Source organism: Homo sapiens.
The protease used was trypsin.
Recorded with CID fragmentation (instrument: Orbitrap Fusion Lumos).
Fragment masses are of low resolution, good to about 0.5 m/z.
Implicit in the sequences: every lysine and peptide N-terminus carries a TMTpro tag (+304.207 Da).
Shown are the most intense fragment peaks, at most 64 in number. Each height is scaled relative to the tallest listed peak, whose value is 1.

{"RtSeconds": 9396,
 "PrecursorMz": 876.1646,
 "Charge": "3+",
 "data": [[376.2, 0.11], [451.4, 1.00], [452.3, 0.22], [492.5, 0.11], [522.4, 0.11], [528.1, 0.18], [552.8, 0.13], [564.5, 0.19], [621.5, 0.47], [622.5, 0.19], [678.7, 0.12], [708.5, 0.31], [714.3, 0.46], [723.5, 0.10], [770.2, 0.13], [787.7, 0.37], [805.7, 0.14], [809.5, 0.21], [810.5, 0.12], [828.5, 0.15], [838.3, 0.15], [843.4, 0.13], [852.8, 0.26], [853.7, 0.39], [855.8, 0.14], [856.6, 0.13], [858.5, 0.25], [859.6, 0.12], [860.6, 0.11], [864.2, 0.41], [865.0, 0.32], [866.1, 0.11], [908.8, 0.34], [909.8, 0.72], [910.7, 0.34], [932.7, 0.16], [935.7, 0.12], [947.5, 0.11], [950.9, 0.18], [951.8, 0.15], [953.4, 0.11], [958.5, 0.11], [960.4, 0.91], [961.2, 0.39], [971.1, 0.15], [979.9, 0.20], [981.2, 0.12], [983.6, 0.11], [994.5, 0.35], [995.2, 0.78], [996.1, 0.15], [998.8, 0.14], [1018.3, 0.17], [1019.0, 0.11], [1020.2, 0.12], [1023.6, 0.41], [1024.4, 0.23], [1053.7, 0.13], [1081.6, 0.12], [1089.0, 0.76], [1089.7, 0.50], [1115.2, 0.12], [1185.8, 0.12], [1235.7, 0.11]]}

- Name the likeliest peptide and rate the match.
  APVAIGVAAMSTAEMLTSGLK
Certainty: 99%

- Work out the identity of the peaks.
  451.4 y1
564.5 y2
621.5 y3
708.5 y4
809.5 y5
1053.7 y7
376.2 b1
1185.8 b10
787.7 b14(2+)
909.8 b16(2+)
960.4 b17(2+)
1089.0 b20(2+)
1235.7 y9-18
994.5 b18-18(2+)
983.6 b8 or y17-18(2+)
452.3 y1+i
622.5 y3+i
810.5 y5+i

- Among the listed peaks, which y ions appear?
  y1, y2, y3, y4, y5 and y7.

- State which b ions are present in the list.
  b1, b10, b14, b16, b17 and b20.

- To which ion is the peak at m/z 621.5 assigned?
  m/z 621.5 is y3: the last 3 residues (GLK), charge 1+.

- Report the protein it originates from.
  Eukaryotic translation initiation factor 2D (EIF2D, P41214), residues 142 to 162.